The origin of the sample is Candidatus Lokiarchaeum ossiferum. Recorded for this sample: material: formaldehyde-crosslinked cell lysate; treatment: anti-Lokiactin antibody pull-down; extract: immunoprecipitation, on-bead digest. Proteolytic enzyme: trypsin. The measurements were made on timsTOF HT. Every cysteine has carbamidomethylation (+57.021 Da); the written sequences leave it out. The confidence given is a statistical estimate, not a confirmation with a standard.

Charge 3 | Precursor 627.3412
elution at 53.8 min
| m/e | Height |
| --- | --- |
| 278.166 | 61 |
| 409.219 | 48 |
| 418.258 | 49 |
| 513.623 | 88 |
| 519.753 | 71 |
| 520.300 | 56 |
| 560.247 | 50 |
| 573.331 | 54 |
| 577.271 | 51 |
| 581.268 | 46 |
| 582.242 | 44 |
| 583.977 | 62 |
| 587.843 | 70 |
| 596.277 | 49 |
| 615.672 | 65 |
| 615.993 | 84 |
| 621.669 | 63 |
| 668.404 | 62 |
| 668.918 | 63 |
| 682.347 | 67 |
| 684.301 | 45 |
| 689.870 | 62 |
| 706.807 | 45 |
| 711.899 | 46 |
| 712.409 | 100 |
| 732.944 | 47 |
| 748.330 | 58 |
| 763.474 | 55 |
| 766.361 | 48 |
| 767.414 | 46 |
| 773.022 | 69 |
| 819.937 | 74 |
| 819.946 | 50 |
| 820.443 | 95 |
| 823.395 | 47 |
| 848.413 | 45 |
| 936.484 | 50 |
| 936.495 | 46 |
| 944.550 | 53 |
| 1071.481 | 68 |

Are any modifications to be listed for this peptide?
No, nothing to report.

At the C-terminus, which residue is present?
Lysine (K)

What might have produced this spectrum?
LQTDHLDIYLLHALSK
Estimated probability: 0.99

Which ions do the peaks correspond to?
ion	m/z
y_14(2+)+i	820.443
precursor-NH3(3+)	621.669
y_6	668.404
y_5(2+)	278.166
y_7-H2O	763.474
y_8	944.550
b_5-H2O	577.271
y_14(2+)	819.946
b_8	936.484
y_4	418.258
int(HALS)	409.219
b_7	823.395
y_12(2+)	711.899
b_13(2+)	767.414

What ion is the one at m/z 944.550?
Identity of m/z 944.550: y_8 - the last 8 residues (YLLHALSK), charge 1+.

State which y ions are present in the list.
y4, y5, y6, y8, y12 and y14.

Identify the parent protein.
Aldo/keto reductase (NEF87_003129, A0ABY6HWL0), residues 107 to 122.